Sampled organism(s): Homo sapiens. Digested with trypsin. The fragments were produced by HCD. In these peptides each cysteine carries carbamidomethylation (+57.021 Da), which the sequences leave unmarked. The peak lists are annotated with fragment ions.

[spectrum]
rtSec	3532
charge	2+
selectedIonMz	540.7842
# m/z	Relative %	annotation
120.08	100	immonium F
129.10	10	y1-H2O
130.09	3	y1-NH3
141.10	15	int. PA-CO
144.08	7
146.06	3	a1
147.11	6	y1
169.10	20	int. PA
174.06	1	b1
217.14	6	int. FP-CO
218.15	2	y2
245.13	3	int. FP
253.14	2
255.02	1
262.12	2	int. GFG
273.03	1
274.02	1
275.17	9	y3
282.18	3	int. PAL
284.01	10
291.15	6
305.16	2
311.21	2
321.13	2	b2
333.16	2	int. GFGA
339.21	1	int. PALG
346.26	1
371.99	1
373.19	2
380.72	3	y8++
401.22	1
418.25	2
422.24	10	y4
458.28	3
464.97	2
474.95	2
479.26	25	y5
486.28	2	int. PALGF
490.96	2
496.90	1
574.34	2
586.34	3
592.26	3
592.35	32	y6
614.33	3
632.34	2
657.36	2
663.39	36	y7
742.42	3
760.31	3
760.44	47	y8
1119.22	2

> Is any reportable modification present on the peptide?
The answer is yes: acetylation on the N-terminus.

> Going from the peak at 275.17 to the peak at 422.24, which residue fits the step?
The observed gap, 147.07, agrees with the residue mass of phenylalanine (F), 147.07.

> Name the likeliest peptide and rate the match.
1. (+42.01)-MFPALGFGAK - 99%

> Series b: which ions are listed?
b1 and b2.

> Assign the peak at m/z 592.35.
The ion y6 accounts for m/z 592.35: the last 6 residues (LGFGAK), charge 1+.